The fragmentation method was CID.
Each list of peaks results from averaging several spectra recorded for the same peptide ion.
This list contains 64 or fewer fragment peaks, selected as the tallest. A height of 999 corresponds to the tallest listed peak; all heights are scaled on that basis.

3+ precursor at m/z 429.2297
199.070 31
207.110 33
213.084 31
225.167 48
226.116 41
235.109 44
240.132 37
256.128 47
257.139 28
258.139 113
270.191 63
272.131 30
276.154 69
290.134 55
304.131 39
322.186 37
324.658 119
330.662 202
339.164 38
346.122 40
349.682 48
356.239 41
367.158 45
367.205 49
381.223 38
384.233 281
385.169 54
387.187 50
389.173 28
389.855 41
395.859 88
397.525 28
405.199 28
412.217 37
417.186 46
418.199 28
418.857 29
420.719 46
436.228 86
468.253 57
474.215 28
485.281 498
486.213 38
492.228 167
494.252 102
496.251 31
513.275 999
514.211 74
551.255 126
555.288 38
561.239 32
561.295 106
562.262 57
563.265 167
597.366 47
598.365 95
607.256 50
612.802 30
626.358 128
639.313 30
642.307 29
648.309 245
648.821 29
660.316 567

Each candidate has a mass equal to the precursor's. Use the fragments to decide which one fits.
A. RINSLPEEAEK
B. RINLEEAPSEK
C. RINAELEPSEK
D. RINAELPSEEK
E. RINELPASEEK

E fits best.

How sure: 99%
Identified fragments:
y2: 276.154
y3: 405.199
y4: 492.228
y5: 563.265
y6: 660.316
y6²⁺: 330.662
b2: 270.191
b3: 384.233
b4: 513.275
b4²⁺: 257.139
b5: 626.358
y2-H2O: 258.139
y3-H2O: 387.187
y4-H2O: 474.215
y6-H2O: 642.307
b3-NH3: 367.205
b4-NH3: 496.251
a3: 356.239
a4: 485.281
a5: 598.365
PAS internal: 256.128
SEE internal: 346.122
PASE internal: 385.169
PASEE internal: 514.211